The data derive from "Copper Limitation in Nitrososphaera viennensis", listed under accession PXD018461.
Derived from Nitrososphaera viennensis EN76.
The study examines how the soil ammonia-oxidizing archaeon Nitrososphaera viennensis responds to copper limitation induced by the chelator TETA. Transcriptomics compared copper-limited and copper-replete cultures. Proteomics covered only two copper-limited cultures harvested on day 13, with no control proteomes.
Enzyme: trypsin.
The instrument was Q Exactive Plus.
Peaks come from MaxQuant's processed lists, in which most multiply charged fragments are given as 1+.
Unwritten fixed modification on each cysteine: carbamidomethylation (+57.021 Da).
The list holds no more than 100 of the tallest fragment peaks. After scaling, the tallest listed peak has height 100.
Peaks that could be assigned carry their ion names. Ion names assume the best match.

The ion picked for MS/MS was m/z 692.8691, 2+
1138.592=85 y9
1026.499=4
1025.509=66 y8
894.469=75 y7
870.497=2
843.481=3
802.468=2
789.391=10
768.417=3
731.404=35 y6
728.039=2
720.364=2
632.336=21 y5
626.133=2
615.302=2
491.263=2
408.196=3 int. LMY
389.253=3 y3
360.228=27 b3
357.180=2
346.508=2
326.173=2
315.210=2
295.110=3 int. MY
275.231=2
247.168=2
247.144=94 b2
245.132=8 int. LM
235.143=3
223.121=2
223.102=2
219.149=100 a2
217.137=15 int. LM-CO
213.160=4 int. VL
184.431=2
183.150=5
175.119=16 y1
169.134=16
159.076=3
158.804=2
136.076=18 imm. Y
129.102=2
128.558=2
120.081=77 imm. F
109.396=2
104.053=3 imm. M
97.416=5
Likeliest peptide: FVLMYVNEITR (confidence 99%)
PTMs: none; Matched intensity: 88%; Order not shown by the fragments: F1-V2, N7-E8, I9-T10